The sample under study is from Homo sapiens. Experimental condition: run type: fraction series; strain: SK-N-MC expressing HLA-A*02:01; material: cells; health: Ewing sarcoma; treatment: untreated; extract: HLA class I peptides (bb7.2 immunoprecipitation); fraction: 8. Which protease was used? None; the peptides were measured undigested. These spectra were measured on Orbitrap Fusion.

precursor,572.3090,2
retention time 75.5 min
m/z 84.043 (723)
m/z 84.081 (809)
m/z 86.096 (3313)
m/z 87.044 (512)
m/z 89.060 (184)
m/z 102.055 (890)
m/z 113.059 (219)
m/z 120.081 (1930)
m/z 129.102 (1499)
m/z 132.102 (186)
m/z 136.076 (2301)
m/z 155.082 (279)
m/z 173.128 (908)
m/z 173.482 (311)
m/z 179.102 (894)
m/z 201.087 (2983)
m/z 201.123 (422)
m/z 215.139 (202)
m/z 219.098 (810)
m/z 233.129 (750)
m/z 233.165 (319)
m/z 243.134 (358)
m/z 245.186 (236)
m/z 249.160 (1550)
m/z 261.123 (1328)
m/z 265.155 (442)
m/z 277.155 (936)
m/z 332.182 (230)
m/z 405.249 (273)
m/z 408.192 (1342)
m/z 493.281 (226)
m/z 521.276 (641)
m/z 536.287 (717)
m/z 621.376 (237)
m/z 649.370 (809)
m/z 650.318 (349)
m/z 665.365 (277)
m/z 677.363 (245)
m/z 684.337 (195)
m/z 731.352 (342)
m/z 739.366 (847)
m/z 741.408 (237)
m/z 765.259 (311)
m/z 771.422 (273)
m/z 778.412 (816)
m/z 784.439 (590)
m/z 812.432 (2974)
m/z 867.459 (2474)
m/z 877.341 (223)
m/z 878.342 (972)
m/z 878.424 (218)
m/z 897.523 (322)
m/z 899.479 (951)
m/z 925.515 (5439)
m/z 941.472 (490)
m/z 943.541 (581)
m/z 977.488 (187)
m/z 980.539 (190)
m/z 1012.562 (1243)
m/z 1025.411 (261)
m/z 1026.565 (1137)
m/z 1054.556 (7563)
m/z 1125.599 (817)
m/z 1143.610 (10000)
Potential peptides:
* YLKPYFLEA 99%
Modified residues: none
Elemental formula: C58H82N10O14
Precursor mass error: +2.0 ppm
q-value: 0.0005
Observed mass: 1142.603 Da
Assigned peaks: 1143.61 precursor, 1054.56 b8, 925.52 b7, 86.10 Imm-L/I, 201.09 y2-H2O, 812.43 b6, 867.46 y7, 136.08 Imm-Y, 120.08 Imm-F, 249.16 a2, 408.19 int. PYF, 261.12 int. PY, 1026.57 a8, 277.16 b2, 102.06 Imm-E, 739.37 y6, 219.10 y2, 84.08 Imm-K-NH3, 233.13 int. PY-CO, 84.04 Imm-E-H2O, 536.29 int. KPYF, 521.28 int. PYFL, 784.44 a6, 243.13 int. LE, 650.32 int. PYFLE, 897.52 a7, 665.37 b5, 405.25 b3, 332.18 y3, 215.14 int. LE-CO, 980.54 y8